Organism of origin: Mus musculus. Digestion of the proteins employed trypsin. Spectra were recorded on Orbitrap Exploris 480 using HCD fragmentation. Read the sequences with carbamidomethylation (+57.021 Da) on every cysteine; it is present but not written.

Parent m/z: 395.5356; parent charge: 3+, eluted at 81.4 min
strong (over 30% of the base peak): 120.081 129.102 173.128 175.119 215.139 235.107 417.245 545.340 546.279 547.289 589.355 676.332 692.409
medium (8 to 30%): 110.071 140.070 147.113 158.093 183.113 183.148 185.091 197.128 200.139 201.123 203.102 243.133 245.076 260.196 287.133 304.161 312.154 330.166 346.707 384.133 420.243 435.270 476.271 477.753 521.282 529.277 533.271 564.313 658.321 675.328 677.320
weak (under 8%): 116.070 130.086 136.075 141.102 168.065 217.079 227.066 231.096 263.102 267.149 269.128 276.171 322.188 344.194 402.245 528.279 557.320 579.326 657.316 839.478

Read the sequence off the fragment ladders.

At charge 3+, a precursor m/z of 395.5356 gives a neutral mass of 1183.585 Da.

From the C-terminus, the y series, with water plus one proton (19.018) as its origin:
y1 175.119: +156.101 = R
y2 304.161: +129.042 = E
y3 417.245: +113.084 = L/I
y4 545.340: +128.095 = K
y5 692.409: +147.069 = F
y6 839.478: +147.069 = F
Interval from the last y ion to the full peptide (MH+): 345.11 = residues left unassigned

Together the steps give [345.11]FFKLER, with each open stretch written as its mass. Any L could be I.

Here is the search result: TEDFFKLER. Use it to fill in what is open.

The gap of 345.11 is TED, calculated 345.117.
The whole peptide comes to 1183.587 Da, against 1183.585 measured.

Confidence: 0.99
Identified fragments: immonium F = 120.081, y(1)-NH3 = 158.093, y(1) = 175.119, a(2) = 203.102, b(2) = 231.096, y(2)-NH3 = 287.133, y(2) = 304.161, y(5)++ = 346.707, y(3) = 417.245, y(6)++ = 420.243, y(7)++ = 477.753, y(8)-H2O++ = 533.271, y(4) = 545.340, y(5) = 692.409, y(6) = 839.478